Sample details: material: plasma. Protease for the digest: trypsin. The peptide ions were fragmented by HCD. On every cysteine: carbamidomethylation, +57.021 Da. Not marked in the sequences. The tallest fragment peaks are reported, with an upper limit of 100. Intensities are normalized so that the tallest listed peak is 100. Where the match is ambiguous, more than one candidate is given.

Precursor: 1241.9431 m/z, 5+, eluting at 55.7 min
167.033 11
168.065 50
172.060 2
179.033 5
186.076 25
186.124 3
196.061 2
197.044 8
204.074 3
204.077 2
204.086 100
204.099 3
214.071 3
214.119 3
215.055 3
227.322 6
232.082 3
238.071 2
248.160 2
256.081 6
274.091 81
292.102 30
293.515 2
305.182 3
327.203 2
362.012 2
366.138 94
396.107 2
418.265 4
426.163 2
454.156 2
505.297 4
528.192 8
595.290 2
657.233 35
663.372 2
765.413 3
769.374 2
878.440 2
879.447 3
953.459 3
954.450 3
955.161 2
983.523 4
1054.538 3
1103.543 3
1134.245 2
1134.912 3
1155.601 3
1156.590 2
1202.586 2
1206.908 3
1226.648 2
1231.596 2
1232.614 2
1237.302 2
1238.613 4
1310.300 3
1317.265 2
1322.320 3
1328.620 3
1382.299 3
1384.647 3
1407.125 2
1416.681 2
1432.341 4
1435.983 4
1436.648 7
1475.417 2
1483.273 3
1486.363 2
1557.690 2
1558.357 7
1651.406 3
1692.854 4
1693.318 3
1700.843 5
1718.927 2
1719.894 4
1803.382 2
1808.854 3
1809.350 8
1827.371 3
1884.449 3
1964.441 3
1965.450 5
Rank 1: QLAHQSNSTNIFFSPVSIATAFAM(ox)LSLGTK, glycosylated (about 3008 Da of glycan, composition uncertain)
Estimated probability: 0.90
Alternatives: none
Marked peaks:
168.07  HexNAc-2H2O
186.08  HexNAc-H2O
204.09  HexNAc
248.16  y2
274.09  NeuAc-H2O
292.10  NeuAc
305.18  y3
366.14  HexHexNAc
418.27  y4
505.30  y5
528.19  Hex2HexNAc
657.23  HexHexNAcNeuAc
765.41  y7
983.52  y9
1134.25  Y1+++
1155.60  y11
1226.65  y12
1700.84  Y1++
1964.44  Y4++